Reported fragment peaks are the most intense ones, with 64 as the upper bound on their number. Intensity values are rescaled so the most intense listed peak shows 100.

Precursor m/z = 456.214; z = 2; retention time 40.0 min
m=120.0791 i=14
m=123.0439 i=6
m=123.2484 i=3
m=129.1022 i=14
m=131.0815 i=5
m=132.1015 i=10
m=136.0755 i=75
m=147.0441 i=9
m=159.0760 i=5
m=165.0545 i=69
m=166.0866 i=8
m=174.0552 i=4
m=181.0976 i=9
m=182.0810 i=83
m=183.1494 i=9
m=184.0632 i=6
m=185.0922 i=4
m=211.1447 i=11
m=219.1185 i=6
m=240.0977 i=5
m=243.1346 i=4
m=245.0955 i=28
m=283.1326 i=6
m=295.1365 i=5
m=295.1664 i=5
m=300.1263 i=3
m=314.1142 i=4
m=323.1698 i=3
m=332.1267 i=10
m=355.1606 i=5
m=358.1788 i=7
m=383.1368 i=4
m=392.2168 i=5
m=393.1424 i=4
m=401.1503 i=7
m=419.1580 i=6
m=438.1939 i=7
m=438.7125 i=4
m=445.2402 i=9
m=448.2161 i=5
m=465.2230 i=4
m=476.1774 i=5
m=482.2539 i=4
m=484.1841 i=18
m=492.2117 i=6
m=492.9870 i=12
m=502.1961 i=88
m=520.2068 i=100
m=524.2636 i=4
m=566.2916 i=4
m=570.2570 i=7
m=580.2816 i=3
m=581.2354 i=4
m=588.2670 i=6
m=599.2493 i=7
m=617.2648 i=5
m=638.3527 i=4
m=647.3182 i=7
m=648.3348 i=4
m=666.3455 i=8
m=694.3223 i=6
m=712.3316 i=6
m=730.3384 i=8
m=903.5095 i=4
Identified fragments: 182.0810 is y1 +Y; 295.1664 is y2 +L; 392.2168 is y3 +P; 245.0955 is b2 +M[Oxidation]P; 332.1267 is b3 +S; 419.1580 is b4 +S; 520.2068 is b5 +T; 617.2648 is b6 +P; 730.3384 is b7 +L; 181.0976 is b2-CH4SO; 314.1142 is b3-H2O; 355.1606 is b4-CH4SO; 401.1503 is b4-H2O; 502.1961 is b5-H2O; 599.2493 is b6-H2O; 666.3455 is b7-CH4SO; 712.3316 is b7-H2O; 492.2117 is a5; 183.1494 is internal PL-CO; 185.0922 is internal PS; 211.1447 is internal PL; 136.0755 is imm(Y)
Assignment: M[Oxidation]PSSTPLY 0.98
Modifications: oxidation on M1 | Molecular formula: C40H62N8O14S | Measured neutral mass: 910.413 Da

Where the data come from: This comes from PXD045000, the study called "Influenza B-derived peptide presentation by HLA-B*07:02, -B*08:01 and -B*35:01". Origin (species): Homo sapiens. Protease: none. Data acquired on Q Exactive.